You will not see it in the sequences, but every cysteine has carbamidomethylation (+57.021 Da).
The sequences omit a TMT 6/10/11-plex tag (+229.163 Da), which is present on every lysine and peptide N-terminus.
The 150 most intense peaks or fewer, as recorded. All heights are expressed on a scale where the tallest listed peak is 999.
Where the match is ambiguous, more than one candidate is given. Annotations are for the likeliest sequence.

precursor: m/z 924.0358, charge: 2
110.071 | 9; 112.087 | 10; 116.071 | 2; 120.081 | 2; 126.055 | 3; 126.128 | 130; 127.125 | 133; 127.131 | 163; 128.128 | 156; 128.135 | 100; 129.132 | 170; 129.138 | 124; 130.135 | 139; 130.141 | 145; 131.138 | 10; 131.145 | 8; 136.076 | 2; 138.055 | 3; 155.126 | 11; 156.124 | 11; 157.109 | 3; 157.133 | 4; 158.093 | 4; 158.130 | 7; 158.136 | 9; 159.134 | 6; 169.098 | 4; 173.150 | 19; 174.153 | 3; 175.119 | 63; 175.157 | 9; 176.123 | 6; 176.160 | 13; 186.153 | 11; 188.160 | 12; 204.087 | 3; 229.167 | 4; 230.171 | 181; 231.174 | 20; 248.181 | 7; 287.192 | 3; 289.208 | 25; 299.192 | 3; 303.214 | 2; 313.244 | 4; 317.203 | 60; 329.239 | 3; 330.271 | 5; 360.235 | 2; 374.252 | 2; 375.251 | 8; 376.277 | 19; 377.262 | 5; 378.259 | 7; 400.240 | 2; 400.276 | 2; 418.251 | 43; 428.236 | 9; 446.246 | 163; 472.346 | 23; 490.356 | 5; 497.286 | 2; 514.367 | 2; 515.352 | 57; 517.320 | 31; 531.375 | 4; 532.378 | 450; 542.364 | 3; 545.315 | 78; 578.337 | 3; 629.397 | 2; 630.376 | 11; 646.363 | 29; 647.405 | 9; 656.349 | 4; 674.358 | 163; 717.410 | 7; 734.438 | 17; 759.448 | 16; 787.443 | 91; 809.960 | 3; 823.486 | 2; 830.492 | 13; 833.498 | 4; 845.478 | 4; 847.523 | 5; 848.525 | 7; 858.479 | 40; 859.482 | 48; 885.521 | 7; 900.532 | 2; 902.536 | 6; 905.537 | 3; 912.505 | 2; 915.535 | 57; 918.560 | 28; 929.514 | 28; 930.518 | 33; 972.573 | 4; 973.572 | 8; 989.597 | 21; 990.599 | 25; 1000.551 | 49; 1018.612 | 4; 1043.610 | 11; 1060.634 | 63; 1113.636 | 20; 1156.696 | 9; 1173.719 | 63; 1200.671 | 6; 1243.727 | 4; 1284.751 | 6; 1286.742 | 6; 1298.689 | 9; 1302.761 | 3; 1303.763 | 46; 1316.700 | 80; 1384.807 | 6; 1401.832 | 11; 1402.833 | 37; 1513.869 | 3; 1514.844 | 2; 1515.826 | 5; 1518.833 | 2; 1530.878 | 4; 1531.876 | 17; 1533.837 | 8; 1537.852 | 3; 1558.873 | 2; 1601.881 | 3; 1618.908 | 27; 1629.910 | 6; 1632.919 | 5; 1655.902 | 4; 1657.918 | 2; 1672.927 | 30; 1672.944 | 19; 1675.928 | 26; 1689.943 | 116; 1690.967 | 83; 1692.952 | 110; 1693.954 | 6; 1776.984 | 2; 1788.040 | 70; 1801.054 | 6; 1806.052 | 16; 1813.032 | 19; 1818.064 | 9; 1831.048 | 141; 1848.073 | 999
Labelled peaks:
* 175.119 = y1 +R
* 532.378 = y2 +K
* 647.405 = y3 +D
* 734.438 = y4 +S
* 847.523 = y5 +L
* 918.560 = y6 +A
* 989.597 = y7 +A
* 1060.634 = y8 +A
* 1173.719 = y9 +L
* 1302.761 = y10 +E
* 1401.832 = y11 +V
* 1530.878 = y12 +E
* 317.203 = b1 +S
* 446.246 = b2 +E
* 545.315 = b3 +V
* 674.358 = b4 +E
* 787.443 = b5 +L
* 858.479 = b6 +A
* 929.514 = b7 +A
* 1000.551 = b8 +A
* 1113.636 = b9 +L
* 1200.671 = b10 +S
* 1672.944 = b12 +DK
* 157.109 = y1-H2O
* 158.093 = y1-NH3
* 514.367 = y2-H2O
* 515.352 = y2-NH3
* 629.397 = y3-H2O
* 630.376 = y3-NH3
* 717.410 = y4-NH3
* 830.492 = y5-NH3
* 972.573 = y7-NH3
* 1043.610 = y8-NH3
* 1156.696 = y9-NH3
* 1284.751 = y10-H2O
* 1384.807 = y11-NH3
* 428.236 = b2-H2O
* 656.349 = b4-H2O
* 289.208 = a1
* 418.251 = a2
* 517.320 = a3
* 646.363 = a4
* 759.448 = a5
* 112.087 = immonium R-NH3
* 230.171 = intact tag
* 126.128 = reporter
* 127.125 = reporter
* 127.131 = reporter
* 128.128 = reporter
* 128.135 = reporter
* 129.132 = reporter
* 129.138 = reporter
* 130.135 = reporter
* 130.141 = reporter
* 131.138 = reporter
* 131.145 = reporter
* 176.123 = y1 isotope
* 231.174 = intact tag isotope
* 990.599 = y7 isotope
Best match: SEVELAAALSDKR
Conf.: 0.99
Close rivals: n/a
Theoretical neutral mass: 1846.0566 Da
Precursor error: +0.3 ppm
Share of listed intensity explained: 58%
Bonds covered: 12 of 12
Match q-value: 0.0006
Protein: Lamin-B2 (LMNB2, Q03252)
Residues: 159-171

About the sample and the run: Taxon: Homo sapiens. Conditions of this sample: strain: iPSC line with NKX2-1 GFP and SFTPC tdTomato reporters; material: iPSC-derived alveolar epithelial type 2 cells; genotype: doxycycline-inducible KRAS G12D in AAVS1; extract: whole proteome; tmt mix: doxycycline vs vehicle. Proteins were digested with trypsin. Instrument = Q Exactive HF-X. Note that fragments of known charge are reported as if singly charged.